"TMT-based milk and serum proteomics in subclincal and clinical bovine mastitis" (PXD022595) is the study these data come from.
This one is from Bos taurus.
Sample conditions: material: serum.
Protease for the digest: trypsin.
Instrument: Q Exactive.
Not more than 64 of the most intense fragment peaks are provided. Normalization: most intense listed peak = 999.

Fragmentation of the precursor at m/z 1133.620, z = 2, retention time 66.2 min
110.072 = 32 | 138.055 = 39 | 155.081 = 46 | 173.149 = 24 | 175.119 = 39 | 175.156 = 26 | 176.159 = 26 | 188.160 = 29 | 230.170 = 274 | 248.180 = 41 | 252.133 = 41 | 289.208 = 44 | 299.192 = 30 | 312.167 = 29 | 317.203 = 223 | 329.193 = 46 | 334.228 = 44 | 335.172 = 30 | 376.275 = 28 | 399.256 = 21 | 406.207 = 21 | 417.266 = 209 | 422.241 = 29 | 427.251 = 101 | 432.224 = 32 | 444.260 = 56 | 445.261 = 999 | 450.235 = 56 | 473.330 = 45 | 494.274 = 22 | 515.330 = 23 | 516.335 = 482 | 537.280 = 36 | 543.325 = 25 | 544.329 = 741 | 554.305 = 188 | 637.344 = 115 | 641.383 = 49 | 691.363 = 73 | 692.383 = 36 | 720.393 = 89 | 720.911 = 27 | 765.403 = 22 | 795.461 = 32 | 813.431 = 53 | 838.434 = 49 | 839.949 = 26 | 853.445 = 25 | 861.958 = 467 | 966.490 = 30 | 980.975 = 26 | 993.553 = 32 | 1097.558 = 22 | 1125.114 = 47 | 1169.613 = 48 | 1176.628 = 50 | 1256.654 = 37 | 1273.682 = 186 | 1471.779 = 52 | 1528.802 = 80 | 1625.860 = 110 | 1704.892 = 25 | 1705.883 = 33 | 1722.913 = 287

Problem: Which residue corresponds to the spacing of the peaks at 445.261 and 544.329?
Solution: Gap: 99.068 | Match: valine (V) | Residue mass: 99.068

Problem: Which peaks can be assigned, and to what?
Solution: imm. H at 110.072, internal-PG at 155.081, y1 at 175.119, tag ion at 230.170, internal-PPG at 252.133, a1 at 289.208, y3-NH3 at 312.167, b1 at 317.203, y3 at 329.193, a2 at 417.266, internal-QVPP at 422.241, b2-H2O at 427.251, b2 at 445.261, internal-PPGPT at 450.235, a3 at 516.335, y5-NH3 at 537.280, b3 at 544.329, y5 at 554.305, y11 2+ at 637.344, b4 at 641.383, y6 at 691.363, b6 at 795.461, y15 2+ at 813.431, y7 at 838.434, y16-NH3 2+ at 853.445, y16 2+ at 861.958, y8 at 966.490, b8 at 993.553, p-NH3 2+ at 1125.114, y10 at 1176.628, y11-NH3 at 1256.654, y11 at 1273.682, y13 at 1471.779, y14 at 1528.802, y15 at 1625.860, y16-H2O at 1704.892, y16-NH3 at 1705.883, y16 at 1722.913

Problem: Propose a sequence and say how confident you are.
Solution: (+229.16)-SQVPPGPTPPLQFHPQGPR
Assignment confidence: almost certain, 99%

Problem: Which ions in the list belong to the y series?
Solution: y1, y3, y5, y6, y7, y8, y10, y11, y13, y14, y15 and y16.